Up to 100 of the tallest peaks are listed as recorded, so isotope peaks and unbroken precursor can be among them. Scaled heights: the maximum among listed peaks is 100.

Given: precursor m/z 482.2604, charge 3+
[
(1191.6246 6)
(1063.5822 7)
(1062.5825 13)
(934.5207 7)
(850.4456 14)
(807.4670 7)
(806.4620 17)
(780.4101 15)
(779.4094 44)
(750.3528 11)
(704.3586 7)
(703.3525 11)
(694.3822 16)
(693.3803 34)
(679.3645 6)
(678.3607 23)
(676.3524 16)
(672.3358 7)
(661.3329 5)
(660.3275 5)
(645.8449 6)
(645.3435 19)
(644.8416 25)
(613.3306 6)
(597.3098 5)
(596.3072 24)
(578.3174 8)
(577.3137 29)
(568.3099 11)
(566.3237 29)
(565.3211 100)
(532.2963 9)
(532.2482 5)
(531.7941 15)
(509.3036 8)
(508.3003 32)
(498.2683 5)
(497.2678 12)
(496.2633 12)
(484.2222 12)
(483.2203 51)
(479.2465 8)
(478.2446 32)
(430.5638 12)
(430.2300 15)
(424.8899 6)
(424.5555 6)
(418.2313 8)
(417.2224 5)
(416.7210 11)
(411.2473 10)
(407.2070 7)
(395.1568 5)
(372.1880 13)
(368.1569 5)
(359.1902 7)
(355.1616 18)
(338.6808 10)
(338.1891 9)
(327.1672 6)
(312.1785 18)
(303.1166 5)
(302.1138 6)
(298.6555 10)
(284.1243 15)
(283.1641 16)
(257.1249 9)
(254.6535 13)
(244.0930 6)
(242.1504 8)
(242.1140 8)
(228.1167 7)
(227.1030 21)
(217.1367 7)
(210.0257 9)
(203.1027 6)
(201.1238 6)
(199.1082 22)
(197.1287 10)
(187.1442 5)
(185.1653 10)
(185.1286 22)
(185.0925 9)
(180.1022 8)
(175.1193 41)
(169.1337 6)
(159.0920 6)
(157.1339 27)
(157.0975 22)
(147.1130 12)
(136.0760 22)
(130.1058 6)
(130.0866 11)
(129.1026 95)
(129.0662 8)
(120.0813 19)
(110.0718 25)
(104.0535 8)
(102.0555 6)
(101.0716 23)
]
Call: GVPEGAQLQGPVHR [99%]
Elemental formula: C62H101N21O19; Precursor mass error: +0.8 ppm; Share of listed intensity explained: 60%; Protein: Y-box-binding protein 3 (YBX3, P16989)
Peaks accounted for: 101.0716 imm(Q), 102.0555 imm(E), 110.0718 imm(H), 129.0662 internal GA, 129.1026 a2, 130.1058 a2 iso1, 157.0975 b2, 169.1337 internal VP-CO, 175.1193 y1, 197.1287 internal VP, 199.1082 internal PE-CO, 227.1030 internal PE, 242.1504 internal QL, 254.6535 y4^2, 257.1249 internal GAQ, 283.1641 y5^2, 284.1243 internal PEG, 312.1785 y2, 338.6808 y6-NH3^2, 355.1616 internal PEGA, 411.2473 y3, 430.2300 y12^3, 430.5638 y12^3 iso1, 483.2203 internal PEGAQ, 484.2222 internal PEGAQ iso1, 508.3003 y4, 509.3036 y4 iso1, 531.7941 y10^2, 532.2963 y10^2 iso1, 565.3211 y5, 566.3237 y5 iso1, 596.3072 internal PEGAQL, 597.3098 internal PEGAQL iso1, 644.8416 y12^2, 645.3435 y12^2 iso1, 645.8449 y12^2 iso2, 676.3524 y6-NH3, 693.3803 y6, 694.3822 y6 iso1, 806.4620 y7, 807.4670 y7 iso1, 934.5207 y8, 1062.5825 y10, 1063.5822 y10 iso1, 1191.6246 y11
Probable co-eluting peptide: LATTVATMR/2 at m/z 482.27, with 185.1286 b2, 407.2070 y3, 478.2446 y4, 577.3137 y5, 678.3607 y6, 779.4094 y7, 850.4456 y8

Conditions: The sample originates from Homo sapiens. The sample: material: bladder tissue; method: LC-MS/MS, Q Exactive HF. Peptide fragmentation: HCD.